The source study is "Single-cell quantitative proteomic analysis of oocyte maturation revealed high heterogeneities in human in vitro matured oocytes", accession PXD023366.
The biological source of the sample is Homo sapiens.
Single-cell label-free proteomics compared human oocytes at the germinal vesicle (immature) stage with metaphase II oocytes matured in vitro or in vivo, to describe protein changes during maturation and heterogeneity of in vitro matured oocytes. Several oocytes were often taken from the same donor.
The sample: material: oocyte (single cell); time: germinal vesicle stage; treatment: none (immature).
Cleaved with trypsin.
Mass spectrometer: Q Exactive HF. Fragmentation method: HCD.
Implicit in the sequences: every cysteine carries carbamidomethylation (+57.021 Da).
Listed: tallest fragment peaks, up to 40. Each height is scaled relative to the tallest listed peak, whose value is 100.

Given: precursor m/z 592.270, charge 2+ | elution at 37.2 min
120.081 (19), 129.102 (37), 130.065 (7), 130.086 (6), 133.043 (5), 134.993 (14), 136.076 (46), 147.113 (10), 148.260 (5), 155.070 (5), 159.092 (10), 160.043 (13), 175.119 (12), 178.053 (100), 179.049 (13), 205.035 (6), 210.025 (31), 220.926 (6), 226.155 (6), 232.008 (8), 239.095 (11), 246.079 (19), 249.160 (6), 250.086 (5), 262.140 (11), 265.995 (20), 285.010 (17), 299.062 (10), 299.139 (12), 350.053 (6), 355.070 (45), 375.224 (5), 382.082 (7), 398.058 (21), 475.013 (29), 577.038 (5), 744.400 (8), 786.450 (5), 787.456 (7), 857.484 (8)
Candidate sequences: {"DGSYAWEIKD": "long shot, 30%"}
Observed mass: 1182.525 Da
Fragment matches:
- 136.076: imm(Y)
- 159.092: imm(W)
- 262.140: y2
- 375.224: y3